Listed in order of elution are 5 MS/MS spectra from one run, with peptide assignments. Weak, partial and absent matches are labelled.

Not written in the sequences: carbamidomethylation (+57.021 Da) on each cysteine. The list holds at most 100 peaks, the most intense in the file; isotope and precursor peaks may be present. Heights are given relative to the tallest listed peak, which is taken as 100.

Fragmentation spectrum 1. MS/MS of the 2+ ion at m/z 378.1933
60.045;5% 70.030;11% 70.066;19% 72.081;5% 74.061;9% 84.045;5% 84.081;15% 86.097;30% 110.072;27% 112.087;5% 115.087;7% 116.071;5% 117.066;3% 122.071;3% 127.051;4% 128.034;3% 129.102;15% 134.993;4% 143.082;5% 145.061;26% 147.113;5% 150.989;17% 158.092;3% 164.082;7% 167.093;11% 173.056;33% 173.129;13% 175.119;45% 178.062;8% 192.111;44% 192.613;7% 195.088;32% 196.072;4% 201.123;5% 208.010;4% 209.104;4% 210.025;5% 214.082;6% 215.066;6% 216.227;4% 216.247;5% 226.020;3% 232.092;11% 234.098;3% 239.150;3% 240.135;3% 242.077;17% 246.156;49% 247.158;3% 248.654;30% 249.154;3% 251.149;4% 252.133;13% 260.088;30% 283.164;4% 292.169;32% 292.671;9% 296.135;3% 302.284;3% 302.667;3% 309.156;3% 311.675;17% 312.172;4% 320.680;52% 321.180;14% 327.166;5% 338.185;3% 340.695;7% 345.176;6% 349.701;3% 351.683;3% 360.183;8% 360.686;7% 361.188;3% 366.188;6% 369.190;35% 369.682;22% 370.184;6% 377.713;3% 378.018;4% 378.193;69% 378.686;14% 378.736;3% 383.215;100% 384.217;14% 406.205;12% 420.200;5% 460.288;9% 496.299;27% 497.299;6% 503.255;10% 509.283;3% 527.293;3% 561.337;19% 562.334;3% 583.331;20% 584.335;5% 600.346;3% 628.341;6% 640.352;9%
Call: GDSIHAR
Posterior probability: 60%
Explained peaks: imm(S) = 60.045 | imm(L/I) = 86.097 | imm(H) = 110.072 | imm(R-NH3) = 112.087 | a2 = 145.061 | y1-NH3 = 158.092 | b2 = 173.056 | int SI-CO = 173.129 | y1 = 175.119 | int SI = 201.123 | int HA = 209.104 | a3 = 232.092 | b3-H2O = 242.077 | y2 = 246.156 | y2 isotope = 247.158 | y4^2+ = 248.654 | y4^2+ isotope = 249.154 | int IH = 251.149 | b3 = 260.088 | y5-H2O^2+ = 283.164 | y5^2+ = 292.169 | y5^2+ isotope = 292.671 | int SIH = 338.185 | y3-NH3 = 366.188 | prec-H2O^2+ = 369.190 | prec-NH3^2+ = 369.682 | prec-NH3^2+ isotope = 370.184 | prec^2+ = 378.193 | y3 = 383.215 | y3 isotope = 384.217 | y4 = 496.299 | y4 isotope = 497.299 | y5 = 583.331 | y5 isotope = 584.335

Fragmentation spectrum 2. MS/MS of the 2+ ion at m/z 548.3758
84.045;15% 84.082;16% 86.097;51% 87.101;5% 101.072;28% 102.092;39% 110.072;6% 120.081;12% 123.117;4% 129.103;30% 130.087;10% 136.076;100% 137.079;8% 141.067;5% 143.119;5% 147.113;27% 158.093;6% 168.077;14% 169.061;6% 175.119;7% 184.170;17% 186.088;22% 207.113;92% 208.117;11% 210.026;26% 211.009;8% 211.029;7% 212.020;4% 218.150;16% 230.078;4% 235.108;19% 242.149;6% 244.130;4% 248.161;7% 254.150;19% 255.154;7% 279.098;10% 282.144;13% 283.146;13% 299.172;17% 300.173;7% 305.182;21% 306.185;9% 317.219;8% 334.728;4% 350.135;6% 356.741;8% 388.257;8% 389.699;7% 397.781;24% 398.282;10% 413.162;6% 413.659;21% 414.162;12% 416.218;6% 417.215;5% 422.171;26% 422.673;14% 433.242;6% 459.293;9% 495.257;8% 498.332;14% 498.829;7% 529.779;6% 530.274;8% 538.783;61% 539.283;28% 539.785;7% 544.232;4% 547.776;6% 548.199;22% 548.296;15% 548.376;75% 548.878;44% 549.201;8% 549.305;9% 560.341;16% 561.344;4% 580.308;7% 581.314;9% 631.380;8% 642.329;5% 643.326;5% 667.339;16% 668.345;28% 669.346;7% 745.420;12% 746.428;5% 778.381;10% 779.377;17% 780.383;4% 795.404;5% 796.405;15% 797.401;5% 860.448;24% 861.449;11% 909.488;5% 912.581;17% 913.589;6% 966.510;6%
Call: no confident match
Seems to contain ions of: AYDNATAAVAK, charge 2, m/z 547.78; its peaks: y1 = 147.113 | y2 = 218.150 | b2 = 235.108 | y3 = 317.219 | b3 = 350.135 | y4 = 388.257 | y5 = 459.293 | y6 = 560.341 | y7 = 631.380 | y8 = 745.420 | y9 = 860.448

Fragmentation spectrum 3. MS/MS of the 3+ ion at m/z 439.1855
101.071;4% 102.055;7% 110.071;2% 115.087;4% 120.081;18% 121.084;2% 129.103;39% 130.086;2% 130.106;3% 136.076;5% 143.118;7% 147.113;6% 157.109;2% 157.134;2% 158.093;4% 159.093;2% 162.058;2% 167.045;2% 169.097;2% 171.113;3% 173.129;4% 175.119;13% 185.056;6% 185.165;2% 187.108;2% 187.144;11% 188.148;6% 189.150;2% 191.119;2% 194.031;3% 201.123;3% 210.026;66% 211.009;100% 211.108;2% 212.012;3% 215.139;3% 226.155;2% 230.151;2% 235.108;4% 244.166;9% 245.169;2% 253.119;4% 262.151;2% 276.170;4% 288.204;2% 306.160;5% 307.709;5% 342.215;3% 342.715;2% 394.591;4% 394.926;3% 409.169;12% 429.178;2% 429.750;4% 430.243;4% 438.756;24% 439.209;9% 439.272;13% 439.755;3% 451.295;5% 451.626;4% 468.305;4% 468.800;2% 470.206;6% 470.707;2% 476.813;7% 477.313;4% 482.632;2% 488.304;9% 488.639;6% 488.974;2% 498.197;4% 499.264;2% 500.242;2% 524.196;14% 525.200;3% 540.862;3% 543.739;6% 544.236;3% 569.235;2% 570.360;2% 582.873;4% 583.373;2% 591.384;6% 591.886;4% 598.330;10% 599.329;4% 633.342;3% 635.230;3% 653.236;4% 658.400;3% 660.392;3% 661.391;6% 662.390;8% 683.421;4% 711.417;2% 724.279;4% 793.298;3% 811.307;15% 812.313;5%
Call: unknown

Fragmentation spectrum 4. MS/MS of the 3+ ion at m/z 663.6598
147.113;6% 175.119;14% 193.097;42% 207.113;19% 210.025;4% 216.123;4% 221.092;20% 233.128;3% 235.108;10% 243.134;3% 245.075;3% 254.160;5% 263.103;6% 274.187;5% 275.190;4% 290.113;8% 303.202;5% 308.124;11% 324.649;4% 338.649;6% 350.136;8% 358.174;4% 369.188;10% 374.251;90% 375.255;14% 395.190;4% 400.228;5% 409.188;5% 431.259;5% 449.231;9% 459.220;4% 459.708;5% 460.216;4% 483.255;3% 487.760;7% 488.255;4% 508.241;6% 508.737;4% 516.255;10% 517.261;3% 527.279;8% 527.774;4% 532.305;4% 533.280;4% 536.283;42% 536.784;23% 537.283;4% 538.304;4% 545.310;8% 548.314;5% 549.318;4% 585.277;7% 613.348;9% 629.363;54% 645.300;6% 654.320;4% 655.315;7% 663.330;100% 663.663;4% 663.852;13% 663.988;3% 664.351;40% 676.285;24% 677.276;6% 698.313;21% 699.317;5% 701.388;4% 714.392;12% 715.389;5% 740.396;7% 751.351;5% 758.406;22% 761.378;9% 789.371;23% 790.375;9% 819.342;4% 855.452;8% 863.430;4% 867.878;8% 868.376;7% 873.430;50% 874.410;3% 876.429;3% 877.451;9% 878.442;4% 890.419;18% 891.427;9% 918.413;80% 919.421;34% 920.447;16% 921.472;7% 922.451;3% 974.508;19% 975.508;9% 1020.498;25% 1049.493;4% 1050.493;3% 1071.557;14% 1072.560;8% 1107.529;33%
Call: unidentified
Seems to contain ions of: GYSFDEPTGAGVK, charge 2, m/z 664.31; its peaks: y1 = 147.113 | b2 = 221.092 | y3 = 303.202 | b3 = 308.124 | y5 = 431.259 | y7 = 629.363 | y8 = 758.406 | y9 = 873.430 | y10 = 1020.498 | y11 = 1107.529

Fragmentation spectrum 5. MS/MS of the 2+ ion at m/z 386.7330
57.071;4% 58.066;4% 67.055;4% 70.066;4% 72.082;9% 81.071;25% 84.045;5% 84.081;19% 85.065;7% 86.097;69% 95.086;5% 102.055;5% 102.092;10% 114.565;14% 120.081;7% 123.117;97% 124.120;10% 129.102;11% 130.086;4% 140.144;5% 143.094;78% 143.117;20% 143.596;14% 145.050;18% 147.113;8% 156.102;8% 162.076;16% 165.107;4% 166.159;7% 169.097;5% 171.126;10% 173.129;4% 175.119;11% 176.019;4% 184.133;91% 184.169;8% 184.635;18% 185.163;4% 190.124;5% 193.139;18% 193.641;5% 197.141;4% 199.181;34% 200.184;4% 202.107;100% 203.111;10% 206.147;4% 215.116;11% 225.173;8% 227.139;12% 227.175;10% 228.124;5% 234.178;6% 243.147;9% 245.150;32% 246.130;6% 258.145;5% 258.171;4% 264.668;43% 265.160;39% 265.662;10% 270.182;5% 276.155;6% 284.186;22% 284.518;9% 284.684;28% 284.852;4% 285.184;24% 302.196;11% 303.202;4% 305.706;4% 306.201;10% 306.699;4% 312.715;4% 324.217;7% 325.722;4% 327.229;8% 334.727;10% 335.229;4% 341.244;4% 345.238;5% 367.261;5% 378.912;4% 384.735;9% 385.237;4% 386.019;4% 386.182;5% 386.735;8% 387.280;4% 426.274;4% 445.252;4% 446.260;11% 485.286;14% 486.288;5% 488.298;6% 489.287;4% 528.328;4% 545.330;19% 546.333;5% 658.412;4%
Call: unknown

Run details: Species of origin: Ectocarpus siliculosus. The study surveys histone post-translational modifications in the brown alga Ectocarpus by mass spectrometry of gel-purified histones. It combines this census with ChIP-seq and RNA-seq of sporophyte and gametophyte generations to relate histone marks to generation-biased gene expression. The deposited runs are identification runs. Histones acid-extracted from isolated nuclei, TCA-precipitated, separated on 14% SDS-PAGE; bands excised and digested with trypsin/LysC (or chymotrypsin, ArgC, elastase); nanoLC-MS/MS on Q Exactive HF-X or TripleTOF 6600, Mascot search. Experimental condition: strain: Ec32; material: histones from isolated nuclei; extract: acid-extracted histones, SDS-PAGE gel band, protease digest. Protease used: trypsin. Mass spectrometer: Q Exactive HF-X. Fragmentation method: HCD.